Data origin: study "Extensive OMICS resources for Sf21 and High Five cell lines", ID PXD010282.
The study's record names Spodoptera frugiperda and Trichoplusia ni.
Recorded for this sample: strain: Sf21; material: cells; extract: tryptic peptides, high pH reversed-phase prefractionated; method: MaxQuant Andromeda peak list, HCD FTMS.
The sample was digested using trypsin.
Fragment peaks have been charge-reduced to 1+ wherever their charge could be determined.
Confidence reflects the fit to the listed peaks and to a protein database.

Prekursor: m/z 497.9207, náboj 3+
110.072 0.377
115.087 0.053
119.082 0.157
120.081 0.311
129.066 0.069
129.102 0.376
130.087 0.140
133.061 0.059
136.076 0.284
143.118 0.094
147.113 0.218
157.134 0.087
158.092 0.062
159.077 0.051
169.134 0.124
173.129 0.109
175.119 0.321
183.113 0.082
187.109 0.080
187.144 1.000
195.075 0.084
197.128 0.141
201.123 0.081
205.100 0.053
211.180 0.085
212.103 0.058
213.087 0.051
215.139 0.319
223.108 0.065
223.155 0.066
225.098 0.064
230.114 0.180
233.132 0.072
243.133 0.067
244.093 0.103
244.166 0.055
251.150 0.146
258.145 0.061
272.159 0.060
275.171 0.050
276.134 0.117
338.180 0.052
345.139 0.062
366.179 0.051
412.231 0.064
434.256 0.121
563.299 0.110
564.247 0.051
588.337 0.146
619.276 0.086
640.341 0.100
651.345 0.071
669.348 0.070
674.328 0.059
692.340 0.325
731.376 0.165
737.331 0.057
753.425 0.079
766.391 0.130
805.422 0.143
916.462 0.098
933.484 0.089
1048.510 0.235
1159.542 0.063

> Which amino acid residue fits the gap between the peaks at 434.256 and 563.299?
Gap of 129.043 observed, consistent with residue mass 129.043 for glutamate (E).

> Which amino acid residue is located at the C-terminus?
Lysine (K).

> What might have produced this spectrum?
TLTQDQIEEMRK
Confidence: firm, 99%

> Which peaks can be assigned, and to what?
y1-H2O = 129.102, y1-NH3 = 130.087, y1 = 147.113, a2 = 187.144, b2-H2O = 197.128, b2 = 215.139, internal TQD = 345.139, y3 = 434.256, y4 = 563.299, y5-H2O = 674.328, y5 = 692.340, y6 = 805.422, y7-NH3 = 916.462, y7 = 933.484, y8 = 1048.510, y9-NH3 = 1159.542

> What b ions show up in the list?
b2.